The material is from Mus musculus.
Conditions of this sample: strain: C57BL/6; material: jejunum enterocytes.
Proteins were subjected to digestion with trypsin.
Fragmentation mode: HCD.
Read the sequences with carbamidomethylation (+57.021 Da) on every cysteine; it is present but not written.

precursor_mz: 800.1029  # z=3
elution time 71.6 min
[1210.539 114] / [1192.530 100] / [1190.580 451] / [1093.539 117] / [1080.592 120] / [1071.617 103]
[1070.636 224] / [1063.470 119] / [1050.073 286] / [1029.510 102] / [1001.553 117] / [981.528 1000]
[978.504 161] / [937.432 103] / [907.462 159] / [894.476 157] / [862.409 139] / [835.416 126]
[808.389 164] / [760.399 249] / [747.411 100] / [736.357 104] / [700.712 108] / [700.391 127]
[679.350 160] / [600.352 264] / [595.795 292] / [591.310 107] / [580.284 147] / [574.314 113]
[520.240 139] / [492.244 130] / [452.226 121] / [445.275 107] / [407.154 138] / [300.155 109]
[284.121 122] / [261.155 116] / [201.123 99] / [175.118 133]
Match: ADLPTLGFTHFQPAQLTTVGKR, probability 60%
Precursor neutral mass: 2397.287 Da
Peak annotations:
y1: 175.12
y10: 1070.64
y16^2+: 894.48
y18^2+: 1001.55
y19^2+: 1050.07
b3: 300.16
Probable second peptide in the scan: SQHVQVEEGSEPDAFWEALGGK, 3+, precursor 800.71. Ions: y3 261.16, y5 445.28, b4 452.23, b5 580.28, b6 679.35, y7 760.40, y8 907.46, b8 937.43, y9 978.50, y11 1190.58, b11 1210.54